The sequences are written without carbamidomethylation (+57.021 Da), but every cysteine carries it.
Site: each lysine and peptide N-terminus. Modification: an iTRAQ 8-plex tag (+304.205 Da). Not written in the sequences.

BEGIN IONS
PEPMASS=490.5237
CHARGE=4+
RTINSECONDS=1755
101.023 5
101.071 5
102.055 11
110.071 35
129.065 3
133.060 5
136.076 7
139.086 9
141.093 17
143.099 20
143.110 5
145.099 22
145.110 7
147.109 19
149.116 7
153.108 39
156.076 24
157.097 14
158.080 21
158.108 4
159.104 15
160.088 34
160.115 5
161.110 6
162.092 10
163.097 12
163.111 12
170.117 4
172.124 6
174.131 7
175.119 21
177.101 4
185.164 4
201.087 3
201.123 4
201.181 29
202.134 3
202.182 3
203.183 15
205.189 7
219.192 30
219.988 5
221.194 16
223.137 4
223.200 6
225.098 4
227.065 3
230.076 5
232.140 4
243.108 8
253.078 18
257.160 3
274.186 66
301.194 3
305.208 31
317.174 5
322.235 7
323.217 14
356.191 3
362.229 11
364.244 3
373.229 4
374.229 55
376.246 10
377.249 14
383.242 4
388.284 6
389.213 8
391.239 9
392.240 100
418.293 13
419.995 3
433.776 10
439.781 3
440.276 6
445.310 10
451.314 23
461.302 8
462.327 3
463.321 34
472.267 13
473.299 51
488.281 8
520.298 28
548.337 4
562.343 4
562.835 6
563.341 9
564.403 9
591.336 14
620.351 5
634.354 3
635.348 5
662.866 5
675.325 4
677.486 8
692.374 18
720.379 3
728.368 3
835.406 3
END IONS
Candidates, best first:
  SAGAEDKGFVDVR - secure, 99%
Modified residues: only the fixed ones; Theoretical neutral mass: 1958.0683 Da; Mass error: -1.3 ppm; Share of listed intensity explained: 28%; Protein match: Cathepsin L (C7M84_020038, A0A423SD78); Location: 275-287; Precursor neutral mass: 1958.066 Da
Fragment ions: 102.055 is Imm-E; 175.119 is y1; 257.160 is y2-NH3; 274.186 is y2; 305.208 is intact tag; 364.244 is a1; 389.213 is y3; 392.240 is b1; 488.281 is y4; 520.298 is b3; 562.835 is y7++; 563.341 is a4; 591.336 is b4; 620.351 is y8++; 634.354 is b7++; 635.348 is y5; 662.866 is b8++; 692.374 is y6; 720.379 is b5; 835.406 is b6

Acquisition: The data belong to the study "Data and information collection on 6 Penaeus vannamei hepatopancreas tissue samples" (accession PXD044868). Sample: Penaeus vannamei. Recorded for this sample: material: hepatopancreas; treatment: white spot syndrome virus infection; time: 12 h post infection. Cleavage enzyme: trypsin. Tandem mass spectra were obtained on Q Exactive HF.